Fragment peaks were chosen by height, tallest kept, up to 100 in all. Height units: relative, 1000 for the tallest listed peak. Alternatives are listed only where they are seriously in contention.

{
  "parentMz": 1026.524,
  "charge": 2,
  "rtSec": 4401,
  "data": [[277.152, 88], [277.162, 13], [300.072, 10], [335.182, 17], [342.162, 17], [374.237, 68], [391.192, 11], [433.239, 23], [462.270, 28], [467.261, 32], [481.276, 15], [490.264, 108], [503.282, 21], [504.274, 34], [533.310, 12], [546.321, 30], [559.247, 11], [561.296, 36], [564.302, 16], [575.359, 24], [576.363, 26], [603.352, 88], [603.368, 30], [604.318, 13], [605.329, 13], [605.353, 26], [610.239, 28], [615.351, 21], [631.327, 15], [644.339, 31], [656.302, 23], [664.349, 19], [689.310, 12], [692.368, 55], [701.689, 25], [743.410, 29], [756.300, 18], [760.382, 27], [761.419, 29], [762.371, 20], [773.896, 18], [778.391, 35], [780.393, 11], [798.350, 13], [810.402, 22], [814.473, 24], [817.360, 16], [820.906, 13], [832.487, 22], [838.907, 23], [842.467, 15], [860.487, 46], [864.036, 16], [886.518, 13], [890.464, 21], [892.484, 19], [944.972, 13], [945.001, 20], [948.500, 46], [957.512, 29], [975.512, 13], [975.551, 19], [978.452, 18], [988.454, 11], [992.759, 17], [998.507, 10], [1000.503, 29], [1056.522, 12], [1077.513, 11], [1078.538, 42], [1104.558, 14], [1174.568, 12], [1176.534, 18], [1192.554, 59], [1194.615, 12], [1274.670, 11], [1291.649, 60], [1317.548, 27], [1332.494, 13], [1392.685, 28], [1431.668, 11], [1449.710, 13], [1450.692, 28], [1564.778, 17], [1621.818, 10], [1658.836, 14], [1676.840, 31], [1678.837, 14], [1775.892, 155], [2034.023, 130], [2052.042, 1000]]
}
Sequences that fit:
  YLVGGLGTVDEGLSSTENLK	0.99
Calculated mass: 2051.0423 Da
Matched intensity: 64%
Backbone bonds with an ion: 14 of 19
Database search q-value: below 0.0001
Source protein: Testis-expressed protein 10 (TEX10, F1MND3)
Position in protein: 299-318
Protein's organism: Bos taurus
Order taken from the database: G12-L13, S14-T16, N18-K20
Ions assigned:
374.237,y3
503.282,y4
778.391,y7
948.500,y9
1192.554,y11
1291.649,y12
1392.685,y13
1449.710,y14
810.402,y16^2
1676.840,y17
838.907,y17^2
1775.892,y18
945.001,y19^2
277.152,b2
433.239,b4
490.264,b5
603.352,b6
761.419,b8
860.487,b9
975.512,b10
1104.558,b11
1274.670,b13
1678.837,b17
760.382,y7-H2O
1174.568,y11-H2O
1431.668,y14-H2O
1658.836,y17-H2O
743.410,b8-H2O
842.467,b9-H2O
957.512,b10-H2O
462.270,a5
832.487,a9
2052.042,precursor

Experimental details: The sample was sourced from Bos taurus. Digested with trypsin. The spectra were recorded on timsTOF Pro.